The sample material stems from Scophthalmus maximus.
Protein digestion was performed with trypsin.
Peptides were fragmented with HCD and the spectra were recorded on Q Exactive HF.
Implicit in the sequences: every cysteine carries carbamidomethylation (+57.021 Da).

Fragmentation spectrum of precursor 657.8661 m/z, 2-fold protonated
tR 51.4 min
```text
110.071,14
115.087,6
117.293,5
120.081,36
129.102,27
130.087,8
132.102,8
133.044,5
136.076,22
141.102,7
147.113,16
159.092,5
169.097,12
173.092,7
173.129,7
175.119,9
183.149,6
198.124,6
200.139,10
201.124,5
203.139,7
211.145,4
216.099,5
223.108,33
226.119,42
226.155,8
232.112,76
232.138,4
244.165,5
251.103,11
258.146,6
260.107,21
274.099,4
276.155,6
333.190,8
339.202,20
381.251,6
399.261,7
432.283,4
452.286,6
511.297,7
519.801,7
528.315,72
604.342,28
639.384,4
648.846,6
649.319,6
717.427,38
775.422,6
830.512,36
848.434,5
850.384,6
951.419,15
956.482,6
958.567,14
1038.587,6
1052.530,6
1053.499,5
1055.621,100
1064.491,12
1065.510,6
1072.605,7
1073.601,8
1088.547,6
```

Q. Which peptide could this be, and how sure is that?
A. CVPQIIGTLTGR
Reliability: 0.99

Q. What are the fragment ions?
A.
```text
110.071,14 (?)
115.087,6 (?)
117.293,5 (?)
120.081,36 (?)
129.102,27 (?)
130.087,8 (?)
132.102,8 (?)
133.044,5 (a1)
136.076,22 (?)
141.102,7 (?)
147.113,16 (?)
159.092,5 (?)
169.097,12 (?)
173.092,7 (?)
173.129,7 (?)
175.119,9 (y1)
183.149,6 (?)
198.124,6 (internal PQ-CO)
200.139,10 (?)
201.124,5 (?)
203.139,7 (?)
211.145,4 (?)
216.099,5 (?)
223.108,33 (?)
226.119,42 (internal PQ)
226.155,8 (?)
232.112,76 (a2)
232.138,4 (y2)
244.165,5 (?)
251.103,11 (?)
258.146,6 (?)
260.107,21 (b2)
274.099,4 (?)
276.155,6 (?)
333.190,8 (y3)
339.202,20 (internal PQI)
381.251,6 (?)
399.261,7 (?)
432.283,4 (?)
452.286,6 (internal PQII)
511.297,7 (?)
519.801,7 (y10-NH3++)
528.315,72 (y10++)
604.342,28 (y6)
639.384,4 (?)
648.846,6 (?)
649.319,6 (?)
717.427,38 (y7)
775.422,6 (?)
830.512,36 (y8)
848.434,5 (?)
850.384,6 (?)
951.419,15 (?)
956.482,6 (?)
958.567,14 (y9)
1038.587,6 (y10-NH3)
1052.530,6 (?)
1053.499,5 (?)
1055.621,100 (y10)
1064.491,12 (?)
1065.510,6 (?)
1072.605,7 (?)
1073.601,8 (?)
1088.547,6 (?)
```

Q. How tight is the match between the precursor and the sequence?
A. The calculated m/z equals 657.8636; accordingly, the error equals +3.9 ppm.

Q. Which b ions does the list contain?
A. b2.

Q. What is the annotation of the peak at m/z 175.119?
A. At m/z 175.119 the ion is y1, which denotes the last residue (R), charge 1+.

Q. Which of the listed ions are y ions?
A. y1, y2, y3, y6, y7, y8, y9 and y10.